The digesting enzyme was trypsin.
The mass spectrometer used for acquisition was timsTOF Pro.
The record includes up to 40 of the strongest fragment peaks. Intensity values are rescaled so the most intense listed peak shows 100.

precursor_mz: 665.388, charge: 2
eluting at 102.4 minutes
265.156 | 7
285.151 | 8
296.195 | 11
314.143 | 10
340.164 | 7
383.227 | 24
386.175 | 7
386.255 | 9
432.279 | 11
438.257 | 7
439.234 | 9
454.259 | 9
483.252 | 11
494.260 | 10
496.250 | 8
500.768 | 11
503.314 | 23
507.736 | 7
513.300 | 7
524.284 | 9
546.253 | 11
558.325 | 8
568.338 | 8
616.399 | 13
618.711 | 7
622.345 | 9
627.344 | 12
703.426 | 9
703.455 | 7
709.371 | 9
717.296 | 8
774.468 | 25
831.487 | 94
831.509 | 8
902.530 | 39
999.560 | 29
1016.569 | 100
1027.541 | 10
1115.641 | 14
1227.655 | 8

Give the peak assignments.
  432.279 y4
  503.314 y5
  616.399 y6
  703.426 y7
  774.468 y8
  831.487 y9
  902.530 y10
  1016.569 y11
  1115.641 y12
  558.325 y12++
  627.344 b7
  999.560 y11-NH3
  296.195 b3-H2O
  314.143 internal NAGA

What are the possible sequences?
LTVNAGASLAITAK
Assignment confidence: 99%

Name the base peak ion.
The peak at m/z 1016.569 comes from y11, that is, the last 11 residues (NAGASLAITAK), charge 1+.

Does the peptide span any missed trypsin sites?
Zero missed sites.